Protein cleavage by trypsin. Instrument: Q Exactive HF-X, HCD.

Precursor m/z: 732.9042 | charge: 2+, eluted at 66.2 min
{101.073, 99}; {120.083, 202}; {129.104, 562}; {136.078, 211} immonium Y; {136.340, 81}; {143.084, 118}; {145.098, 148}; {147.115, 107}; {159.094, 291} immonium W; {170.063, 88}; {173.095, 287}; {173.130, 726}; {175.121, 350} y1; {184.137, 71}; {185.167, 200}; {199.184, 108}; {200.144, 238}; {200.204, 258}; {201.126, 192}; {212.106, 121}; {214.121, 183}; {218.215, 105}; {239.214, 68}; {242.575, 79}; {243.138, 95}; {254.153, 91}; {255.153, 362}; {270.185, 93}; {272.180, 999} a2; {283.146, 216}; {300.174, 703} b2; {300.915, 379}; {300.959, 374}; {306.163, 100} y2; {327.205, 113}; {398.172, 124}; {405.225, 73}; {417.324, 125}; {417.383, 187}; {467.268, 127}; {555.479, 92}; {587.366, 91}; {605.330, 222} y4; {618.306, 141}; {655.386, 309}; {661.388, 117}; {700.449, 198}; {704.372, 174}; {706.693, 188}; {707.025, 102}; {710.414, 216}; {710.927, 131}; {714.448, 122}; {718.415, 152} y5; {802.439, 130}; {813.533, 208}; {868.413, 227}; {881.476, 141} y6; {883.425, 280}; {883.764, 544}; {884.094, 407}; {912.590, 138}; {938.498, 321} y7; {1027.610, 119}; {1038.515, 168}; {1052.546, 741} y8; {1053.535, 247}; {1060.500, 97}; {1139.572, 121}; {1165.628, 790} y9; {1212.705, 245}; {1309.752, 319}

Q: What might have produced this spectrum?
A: WLINGYIWIMR - 99%

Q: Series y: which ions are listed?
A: y1, y2, y4, y5, y6, y7, y8 and y9.

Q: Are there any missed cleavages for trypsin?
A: It has none.

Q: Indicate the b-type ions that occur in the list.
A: b2.

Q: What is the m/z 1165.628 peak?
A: That's y9 at m/z 1165.628, in other words the last 9 residues (INGYIWIMR), charge 1+.